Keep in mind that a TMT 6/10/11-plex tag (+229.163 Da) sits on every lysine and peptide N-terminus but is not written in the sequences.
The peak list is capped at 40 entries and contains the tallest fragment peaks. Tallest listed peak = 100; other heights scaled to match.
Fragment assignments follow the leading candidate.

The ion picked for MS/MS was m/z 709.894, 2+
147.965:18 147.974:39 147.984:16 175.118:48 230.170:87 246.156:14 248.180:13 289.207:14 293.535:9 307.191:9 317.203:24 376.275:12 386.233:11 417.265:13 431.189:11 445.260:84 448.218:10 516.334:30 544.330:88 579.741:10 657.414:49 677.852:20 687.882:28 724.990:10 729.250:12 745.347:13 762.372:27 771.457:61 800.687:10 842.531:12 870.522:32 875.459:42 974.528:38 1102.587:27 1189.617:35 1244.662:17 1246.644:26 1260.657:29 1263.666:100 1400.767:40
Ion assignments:
175.12 y1+
230.17 whole tag
289.21 a1+
317.20 b1+
417.27 a2+
431.19 y4-NH3+
445.26 b2+
448.22 y4+
516.33 a3+
544.33 b3+
657.41 b4+
745.35 y7-NH3+
762.37 y7+
771.46 b5+
842.53 a6+
870.52 b6+
875.46 y8+
974.53 y9+
1102.59 y10+
1244.66 b10+
Match: SQVINVTGSER (almost certain)
Molecular formula: C56[13C]4H104N17[15N]O21
Calculated mass: 1417.7728 Da
Share of listed intensity explained: 61%
Bonds covered: 8 of 10
Precursor neutral mass: 1417.773 Da

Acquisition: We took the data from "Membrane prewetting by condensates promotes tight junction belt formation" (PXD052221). Sample organism: Canis lupus familiaris. Recorded for this sample: strain: MDCK-II. The digestion used trypsin. Instrument used: Orbitrap Fusion Lumos.